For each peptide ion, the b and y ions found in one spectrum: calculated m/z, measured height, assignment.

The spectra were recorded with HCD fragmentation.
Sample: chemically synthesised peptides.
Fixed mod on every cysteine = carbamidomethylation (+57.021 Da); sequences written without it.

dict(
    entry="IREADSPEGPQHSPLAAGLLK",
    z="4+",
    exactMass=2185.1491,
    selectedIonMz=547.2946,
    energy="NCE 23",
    mz_values=[147.113,251.173,260.197,270.192,286.692,293.153,336.669,373.281,385.196,391.760,399.235,411.243,430.251,430.302,435.276,449.717,470.272,478.228,501.239,501.340,503.806,505.616,534.626,538.934,562.613,567.835,572.377,585.299,586.292,590.783,616.362,639.662,644.872,659.313,672.331,685.461,691.696,702.829,709.394,757.920,782.513,801.436,807.897,843.416,869.545,878.934,898.427,955.448,1006.604],
    intensity_values=[2.62,1.40,1.82,1.79,2.08,4.82,18.12,0.66,16.77,7.03,1.05,6.65,13.06,6.43,2.46,18.95,4.19,11.95,3.16,9.58,3.00,89.99,10.21,0.88,1.14,1.66,20.46,27.49,7.70,1.06,36.06,2.00,100.00,1.41,99.02,2.39,1.79,7.57,39.38,40.53,11.08,2.38,9.63,4.15,3.99,0.88,6.25,3.43,3.03],
    assignment=["y1","y5++","y2","b2","y6++","b5++","b6++","y3","b7++","y8++","b3","y12+++","y13+++","y4","y9++","b8++","b4","b9++","b14+++","y5","y10++","y15+++","y16+++","b15+++","b16+++","y11++","y6","b5","b17+++","b11++","y12++","y19+++","y13++","b12++","b6","y7","y20+++","b13++","y14++","y15++","y8","y16++","b15++","b16++","y9","b17++","b8","b9","y10"]
)

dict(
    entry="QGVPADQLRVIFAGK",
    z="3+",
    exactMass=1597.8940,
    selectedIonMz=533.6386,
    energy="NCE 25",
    mz_values=[147.113,186.087,204.134,275.171,285.156,395.750,422.240,516.322,573.835,609.354,657.880,707.414,726.902,735.925],
    intensity_values=[4.03,5.76,1.73,1.00,16.87,0.78,1.39,3.51,5.20,12.29,100.00,6.01,1.36,6.45],
    assignment=["y1","b2","y2","y3","b3","y7++","y4","y9++","y10++","y11++","y12++","y13++","b14++","y14++"]
)

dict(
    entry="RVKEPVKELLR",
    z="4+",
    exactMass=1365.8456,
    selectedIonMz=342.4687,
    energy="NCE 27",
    mz_values=[144.605,175.119,192.640,201.147,253.169,256.177,257.161,279.848,285.520,288.203,305.687,322.863,329.716,355.221,360.557,371.233,379.250,384.272,401.287,419.269,427.777,483.790,492.298,513.314,530.330,556.345,610.367,658.425,709.436,757.493,854.546],
    intensity_values=[0.64,30.91,2.73,2.87,0.55,49.27,75.54,2.14,34.62,52.49,14.16,4.28,20.98,9.59,1.01,1.26,13.67,59.96,48.07,10.58,100.00,17.94,2.20,22.38,57.57,0.77,0.90,68.60,4.67,22.44,0.82],
    assignment=["y2++","y1","b3++","y3++","y6+++","b2","b4++","b7+++","y7+++","y2","b5++","b8+++","y5++","b6++","b9+++","y9+++","y6++","b3","y3","b7++","y7++","b8++","y8++","b4","y4","y9++","b5","y5","b6","y6","y7"]
)

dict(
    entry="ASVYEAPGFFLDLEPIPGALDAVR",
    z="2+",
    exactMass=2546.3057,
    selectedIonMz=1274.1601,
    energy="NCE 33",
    mz_values=[159.076,175.119,258.145,274.187,345.224,460.251,550.251,573.336,621.288,644.373,701.394,798.447,922.430,964.020,999.538,1008.584,1137.626,1250.710,1365.737,1478.821,1625.890,1772.958,1927.032],
    intensity_values=[2.06,9.19,8.47,1.66,24.40,5.44,6.98,4.87,4.60,2.81,4.17,77.73,3.02,9.77,2.65,100.00,24.10,30.93,21.78,16.82,15.58,2.67,23.08],
    assignment=["b2","y1","b3","y2","y3","y4","b5","y5","b6","y6","y7","y8","b9","y18++","y19++","y10","y11","y12","y13","y14","y15","y16","y18"]
)

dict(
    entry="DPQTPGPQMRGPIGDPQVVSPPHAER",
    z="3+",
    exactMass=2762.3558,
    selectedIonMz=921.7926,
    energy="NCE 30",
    mz_values=[175.119,213.087,341.146,353.685,375.199,442.193,512.258,608.825,609.310,666.339,706.363,716.854,774.367,793.395,892.464,906.479,936.457,991.532,1108.520,1113.066,1119.591,1212.116,1216.643,1432.700,1547.727],
    intensity_values=[12.49,20.83,31.30,12.55,2.89,75.29,2.82,21.25,31.86,11.60,54.44,8.98,3.55,59.52,56.79,3.34,4.10,25.54,26.86,4.64,3.75,10.42,100.00,11.49,9.84],
    assignment=["y1","b2","b3","y6++","y3","b4","y4","y11++","y5","y12++","y6","b14++","b15++","y7","y8","y17++","b18++","y9","b10","y21++","y10","y23++","y11","b14","b15"]
)

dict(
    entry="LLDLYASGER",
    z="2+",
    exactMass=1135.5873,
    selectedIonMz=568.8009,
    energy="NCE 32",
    mz_values=[175.119,227.175,304.162,341.661,342.202,361.183,398.203,448.215,455.286,512.259,519.252,618.350,682.315,689.387,795.400,910.427,1023.511],
    intensity_values=[7.27,30.13,0.76,0.90,62.55,5.82,0.44,18.64,3.38,0.30,50.00,0.67,68.07,0.24,29.00,100.00,11.37],
    assignment=["y1","b2","y2","y6++","b3","y3","y7++","y4","b4","y9++","y5","b5","y6","b6","y7","y8","y9"]
)

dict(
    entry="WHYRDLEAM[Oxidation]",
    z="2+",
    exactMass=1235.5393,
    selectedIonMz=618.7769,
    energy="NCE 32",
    mz_values=[166.053,237.090,324.146,487.209,500.735,525.737,536.254,750.345,871.421,913.408,1000.464,1050.467,1071.501],
    intensity_values=[100.00,41.60,40.31,6.35,17.83,22.08,8.95,6.87,13.28,46.56,31.54,6.90,17.07],
    assignment=["y1","y2","b2","b3","b7++","y8++","b8++","y6","b6","y7","b7","y8","b8"]
)

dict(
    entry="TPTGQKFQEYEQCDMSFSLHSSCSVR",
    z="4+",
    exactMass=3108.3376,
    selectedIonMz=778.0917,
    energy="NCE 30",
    mz_values=[175.119,199.108,300.155,416.690,444.732,473.232,485.235,509.254,516.748,590.282,590.785,608.282,613.330,633.798,655.307,695.314,698.289,699.319,719.336,756.832,760.399,832.373,836.847,888.457,900.877,945.457,965.398,965.901,971.086,1017.500,1032.489,1046.930,1179.557,1180.563,1266.590,1309.606],
    intensity_values=[30.32,49.66,8.01,33.45,6.52,4.38,20.37,8.53,16.67,20.57,28.17,28.71,13.90,45.75,18.66,100.00,5.63,48.29,5.20,50.10,32.81,94.14,77.78,18.36,26.86,39.48,44.48,30.81,35.21,25.22,47.31,16.52,17.96,23.18,23.90,7.57],
    assignment=["y1","b2","b3","y7++","b8++","y8++","b5","b9++","y9++","y10++","b10++","y5","b6","y11++","b11++","y6","y17+++","y12++","b12++","y13++","b7","y7","y14++","b8","y15++","y8","y16++","b16++","y24+++","b9","y9","y17++","y10","b10","y11","b11"]
)

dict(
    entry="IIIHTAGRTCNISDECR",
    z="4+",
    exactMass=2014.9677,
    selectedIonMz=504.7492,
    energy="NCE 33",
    mz_values=[175.119,227.175,335.150,413.221,464.192,559.579,562.306,579.219,619.327,634.969,666.251,684.293,719.812,770.336,838.865],
    intensity_values=[36.08,21.89,26.22,8.59,40.97,53.76,24.19,47.41,65.62,24.35,71.48,14.45,42.85,100.00,19.60],
    assignment=["y1","b2","y2","b11+++","y3","y14+++","b10++","y4","b11++","y16+++","y5","y11++","y12++","y13++","y14++"]
)

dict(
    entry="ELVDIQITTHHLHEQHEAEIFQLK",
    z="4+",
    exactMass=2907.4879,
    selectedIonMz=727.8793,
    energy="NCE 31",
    mz_values=[147.113,243.134,260.197,535.324,557.798,632.655,648.408,666.338,686.349,700.020,711.355,737.715,754.878,777.451,780.401,811.420,818.096,848.488,856.438,879.950,889.461,948.479,977.530,999.003,1049.527,1106.069,1114.589],
    intensity_values=[26.05,55.27,23.90,15.49,20.46,7.51,5.25,5.04,13.17,22.81,4.04,52.93,22.97,5.44,48.36,16.96,43.31,31.08,100.00,29.42,67.97,19.40,25.68,29.25,78.86,53.52,7.27],
    assignment=["y1","b2","y2","y4","y9++","y15+++","y5","y16+++","y11++","y17+++","b18+++","y18+++","y12++","y6","y19+++","y13++","y20+++","y7","y21+++","y14++","y22+++","y15++","y8","y16++","y17++","y18++","y9"]
)

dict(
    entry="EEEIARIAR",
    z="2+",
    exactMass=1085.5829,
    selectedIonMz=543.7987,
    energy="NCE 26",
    mz_values=[175.119,246.156,259.092,350.235,359.240,388.135,414.756,479.277,586.378,912.479],
    intensity_values=[52.05,7.35,6.58,29.96,7.13,7.80,100.00,96.48,4.82,46.39],
    assignment=["y1","y2","b2","y6++","y3","b3","y7++","y8++","y5","b8"]
)